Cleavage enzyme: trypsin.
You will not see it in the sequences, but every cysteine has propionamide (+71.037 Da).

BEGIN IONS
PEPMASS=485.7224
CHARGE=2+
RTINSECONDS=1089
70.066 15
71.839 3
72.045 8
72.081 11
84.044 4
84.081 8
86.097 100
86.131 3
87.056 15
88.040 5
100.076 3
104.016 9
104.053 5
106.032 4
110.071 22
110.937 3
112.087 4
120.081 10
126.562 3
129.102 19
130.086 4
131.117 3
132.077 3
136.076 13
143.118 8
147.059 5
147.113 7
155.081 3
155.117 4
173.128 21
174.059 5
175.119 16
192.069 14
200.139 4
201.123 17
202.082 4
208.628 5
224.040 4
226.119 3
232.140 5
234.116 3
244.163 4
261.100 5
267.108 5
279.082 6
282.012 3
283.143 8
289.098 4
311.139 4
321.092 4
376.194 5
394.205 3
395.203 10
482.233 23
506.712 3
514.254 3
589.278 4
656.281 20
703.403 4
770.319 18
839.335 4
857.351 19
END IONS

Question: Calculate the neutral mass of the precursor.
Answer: 969.430 Da, from (m/z − 1.00728) × 2.

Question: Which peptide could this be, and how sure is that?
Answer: LSNCSYGR (firm)

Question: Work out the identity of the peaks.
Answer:
mz,ion
86.097,imm(L/I)
87.056,imm(N)
112.087,imm(R-17)
136.076,imm(Y)
173.128,a2
175.119,y1
201.123,b2
202.082,SN internal
232.140,y2
261.100,NC-28 internal
289.098,NC internal
395.203,y3
482.233,y4
656.281,y5
770.319,y6
839.335,y7-18
857.351,y7

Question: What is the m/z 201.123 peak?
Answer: The peak at m/z 201.123 is b2: the first 2 residues (LS), charge 1+.

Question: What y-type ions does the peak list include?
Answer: y1, y2, y3, y4, y5, y6 and y7.